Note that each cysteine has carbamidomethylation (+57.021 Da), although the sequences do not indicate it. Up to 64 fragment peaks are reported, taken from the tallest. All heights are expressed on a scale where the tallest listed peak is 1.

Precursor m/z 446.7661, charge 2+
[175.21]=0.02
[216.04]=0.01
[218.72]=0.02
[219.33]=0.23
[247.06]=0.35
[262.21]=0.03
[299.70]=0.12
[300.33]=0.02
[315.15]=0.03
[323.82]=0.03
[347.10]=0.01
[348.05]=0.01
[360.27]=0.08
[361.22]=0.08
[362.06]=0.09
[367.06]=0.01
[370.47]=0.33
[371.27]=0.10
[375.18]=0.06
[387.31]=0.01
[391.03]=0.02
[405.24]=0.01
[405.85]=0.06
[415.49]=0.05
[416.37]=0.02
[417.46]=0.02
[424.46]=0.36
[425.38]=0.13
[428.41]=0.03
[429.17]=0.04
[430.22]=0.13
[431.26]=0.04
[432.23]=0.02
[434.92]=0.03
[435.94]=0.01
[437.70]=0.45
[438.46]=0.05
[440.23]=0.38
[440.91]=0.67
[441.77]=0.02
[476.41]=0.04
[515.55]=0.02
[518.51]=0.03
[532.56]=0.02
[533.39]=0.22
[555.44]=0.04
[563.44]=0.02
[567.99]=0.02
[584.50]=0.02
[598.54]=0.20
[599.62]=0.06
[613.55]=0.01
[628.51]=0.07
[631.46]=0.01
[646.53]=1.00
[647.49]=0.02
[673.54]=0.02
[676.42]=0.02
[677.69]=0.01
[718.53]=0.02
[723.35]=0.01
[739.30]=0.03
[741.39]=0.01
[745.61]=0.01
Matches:
- FVLGTLSR 0.99
Modifications: none
Monoisotopic mass: 891.5178 Da
Error: -0.2 ppm
Explained intensity: 43%
Measured neutral mass: 891.518 Da
What each peak is: y6 = 646.53, precursor-H2O²⁺ = 437.70, b2 = 247.06, a2 = 219.33, y5 = 533.39, b3 = 360.27, y6-H2O = 628.51, y3 = 375.18, y4 = 476.41, b5 = 518.51, y2 = 262.21, y6²⁺ = 323.82, b7 = 718.53, y6+i = 647.49

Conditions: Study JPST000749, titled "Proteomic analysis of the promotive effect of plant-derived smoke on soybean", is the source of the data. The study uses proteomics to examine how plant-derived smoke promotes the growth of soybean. Recorded for this sample: organism: Glycine max (soybean). Proteolysis: trypsin. Recorded on LTQ Orbitrap. Low-resolution MS/MS; allow 0.5 m/z on fragment masses.